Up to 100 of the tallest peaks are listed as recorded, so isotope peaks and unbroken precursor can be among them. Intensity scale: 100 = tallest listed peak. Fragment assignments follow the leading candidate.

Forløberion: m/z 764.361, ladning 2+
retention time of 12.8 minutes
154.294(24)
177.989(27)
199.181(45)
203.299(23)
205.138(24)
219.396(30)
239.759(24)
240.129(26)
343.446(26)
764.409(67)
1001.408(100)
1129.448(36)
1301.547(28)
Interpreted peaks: y9 = 1001.408, y10 = 1129.448, y12 = 1301.547, a2 = 199.181
Candidates:
1) LLTAQGYSDSSEEK (confidence 0.60)

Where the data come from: Sample organism: Eubacterium maltosivorans. Sample conditions: material: cells; medium: basal medium with 2.5 g/L peptone and 2.5 g/L yeast extract; treatment: betaine; dose: 20 mM; time: late exponential phase. The proteins underwent trypsin digestion. Setup: Orbitrap Exploris 480, HCD.